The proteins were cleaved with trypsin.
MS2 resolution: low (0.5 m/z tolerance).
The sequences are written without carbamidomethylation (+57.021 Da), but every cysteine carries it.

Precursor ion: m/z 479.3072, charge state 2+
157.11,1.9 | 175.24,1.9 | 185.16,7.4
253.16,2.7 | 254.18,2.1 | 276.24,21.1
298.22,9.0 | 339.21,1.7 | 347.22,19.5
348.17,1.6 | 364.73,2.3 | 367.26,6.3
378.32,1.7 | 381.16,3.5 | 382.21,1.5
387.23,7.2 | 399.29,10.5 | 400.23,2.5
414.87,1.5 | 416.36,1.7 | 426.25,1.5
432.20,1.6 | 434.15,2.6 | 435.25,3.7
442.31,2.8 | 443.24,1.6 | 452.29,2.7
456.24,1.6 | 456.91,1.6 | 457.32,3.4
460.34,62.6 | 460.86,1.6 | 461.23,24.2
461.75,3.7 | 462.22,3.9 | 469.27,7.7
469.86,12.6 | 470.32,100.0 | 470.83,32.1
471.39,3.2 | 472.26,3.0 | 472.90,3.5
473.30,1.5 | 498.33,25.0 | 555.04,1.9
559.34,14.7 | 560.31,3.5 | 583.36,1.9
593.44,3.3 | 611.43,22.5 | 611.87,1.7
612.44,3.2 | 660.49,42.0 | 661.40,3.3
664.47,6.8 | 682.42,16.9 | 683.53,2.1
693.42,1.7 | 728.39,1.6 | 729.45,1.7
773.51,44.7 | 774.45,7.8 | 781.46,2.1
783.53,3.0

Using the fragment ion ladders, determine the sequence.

The uncharged mass of the precursor at m/z 479.3072 (2+) is 956.600 Da.

Stepping through the y ions from the C-terminus, beginning from water plus a proton (19.018):
y2 276.24: +257.22 = a gap, perhaps A + W, or C(+57.02) + P, or E + K/Q, or R + T
y3 347.22: +70.98 = A
y4 460.34: +113.12 = L/I
y5 559.34: +99.00 = V
y6 660.49: +101.15 = T
y7 773.51: +113.02 = L/I
From the final y ion to the full peptide (MH+): 184.10 = a gap, perhaps A + L/I, or P + S

b ions: N-terminus first, starting mass one proton (1.007):
b2 185.16: +184.15 = a gap, perhaps A + L/I, or P + S
b3 298.22: +113.06 = L/I
b4 399.29: +101.07 = T
b5 498.33: +99.04 = V
b6 611.43: +113.10 = L/I
b7 682.42: +70.99 = A
b8 783.53: +101.11 = T
End of the b ladder to MH+ - H2O: 156.07 = R

Putting the steps together: (184.15 Da)LTVLATR. This is not a full sequence. L is written for L/I.

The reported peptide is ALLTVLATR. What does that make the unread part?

184.15 = AL (calculated 184.121)
Calculated mass 956.602 Da; observed 956.600 Da.

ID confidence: 0.99
Interpreted peaks: {"y2 +TR": 276.24, "y3 +A": 347.22, "y4 +L": 460.34, "y5 +V": 559.34, "y6 +T": 660.49, "y7 +L": 773.51, "y7 2+": 387.23, "b2 +AL": 185.16, "b3 +L": 298.22, "b4 +T": 399.29, "b5 +V": 498.33, "b6 +L": 611.43, "b7 +A": 682.42, "b8 +T": 783.53, "y4-H2O": 442.31, "b6-H2O": 593.44, "b7-H2O": 664.47, "precursor-H2O 2+": 470.32, "b4 isotope": 400.23, "y5 isotope": 560.31, "y6 isotope": 661.40, "b7 isotope": 683.53, "y7 isotope": 774.45}